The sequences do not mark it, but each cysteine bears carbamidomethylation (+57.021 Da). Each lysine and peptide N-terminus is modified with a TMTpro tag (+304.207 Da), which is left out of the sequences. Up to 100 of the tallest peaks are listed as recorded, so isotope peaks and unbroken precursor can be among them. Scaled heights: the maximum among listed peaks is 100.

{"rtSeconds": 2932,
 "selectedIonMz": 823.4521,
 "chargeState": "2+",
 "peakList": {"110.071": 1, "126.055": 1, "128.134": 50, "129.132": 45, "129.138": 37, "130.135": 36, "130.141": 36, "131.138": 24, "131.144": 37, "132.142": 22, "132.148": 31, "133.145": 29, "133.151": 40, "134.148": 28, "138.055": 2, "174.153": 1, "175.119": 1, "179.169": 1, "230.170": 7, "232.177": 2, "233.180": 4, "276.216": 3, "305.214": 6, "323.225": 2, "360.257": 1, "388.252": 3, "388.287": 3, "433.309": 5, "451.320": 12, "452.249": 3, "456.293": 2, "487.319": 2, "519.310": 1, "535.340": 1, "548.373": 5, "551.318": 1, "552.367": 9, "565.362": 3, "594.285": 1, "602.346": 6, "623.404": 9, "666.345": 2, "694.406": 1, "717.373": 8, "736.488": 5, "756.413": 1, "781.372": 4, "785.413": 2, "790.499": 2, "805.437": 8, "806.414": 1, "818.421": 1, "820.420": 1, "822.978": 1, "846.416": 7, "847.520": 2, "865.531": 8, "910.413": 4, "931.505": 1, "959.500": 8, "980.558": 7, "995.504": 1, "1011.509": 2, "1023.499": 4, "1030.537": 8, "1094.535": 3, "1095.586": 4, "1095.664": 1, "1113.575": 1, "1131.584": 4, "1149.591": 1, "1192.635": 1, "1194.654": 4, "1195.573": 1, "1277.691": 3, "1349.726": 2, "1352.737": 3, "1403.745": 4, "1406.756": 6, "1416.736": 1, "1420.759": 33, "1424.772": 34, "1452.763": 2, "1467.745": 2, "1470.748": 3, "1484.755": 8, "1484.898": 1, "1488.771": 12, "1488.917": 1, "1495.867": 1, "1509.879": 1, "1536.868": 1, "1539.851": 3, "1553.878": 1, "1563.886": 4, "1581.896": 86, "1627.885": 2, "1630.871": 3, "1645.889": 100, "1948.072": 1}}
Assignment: M(ox)VDDELATK (confidence 99%)
Mods: oxidation on M1
Formula: C58[13C]14H122N12[15N]4O24S
Theoretical neutral mass: 1644.8890 Da
Error: +0.4 ppm
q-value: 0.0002
From protein: Ac1164 (Pdhx, Q7TQ85)
Residues: 515-523
Interpreted peaks: reporter (128.134), reporter (129.132), reporter (129.138), reporter (130.135), reporter (130.141), reporter (131.138), reporter (131.144), reporter (132.142), reporter (132.148), reporter (133.145), reporter (133.151), reporter (134.148), cleaved tag (305.214), y1-H2O (433.309), y1 (451.320), b1 (452.249), b2-CH4SO (487.319), y2-NH3 (535.340), b2 (551.318), y2 (552.367), b3-CH4SO (602.346), y3 (623.404), b3 (666.345), b4-CH4SO (717.373), y4 (736.488), b4 (781.372), b5-CH4SO (846.416), y5-H2O (847.520), y5 (865.531), b5 (910.413), b6-CH4SO (959.500), y6 (980.558), a6 (995.504), b6 (1023.499), b7-CH4SO (1030.537), b7 (1094.535), y7 (1095.586), b8-CH4SO (1131.584), y8 (1194.654), b8 (1195.573), p (1645.889)

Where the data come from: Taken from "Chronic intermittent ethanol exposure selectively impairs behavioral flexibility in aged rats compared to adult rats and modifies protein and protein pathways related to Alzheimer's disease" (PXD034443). The origin of the sample is Rattus norvegicus. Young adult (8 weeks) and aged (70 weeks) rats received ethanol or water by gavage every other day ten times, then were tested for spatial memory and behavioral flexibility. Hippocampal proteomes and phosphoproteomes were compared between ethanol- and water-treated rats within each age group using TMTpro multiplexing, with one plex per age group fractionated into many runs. The sample: material: hippocampus; time: aged (70 weeks old at start); tmt mix: ethanol gavage and water gavage rats; fraction: 16. The proteins had been digested by trypsin. Instrument of acquisition: Q Exactive HF.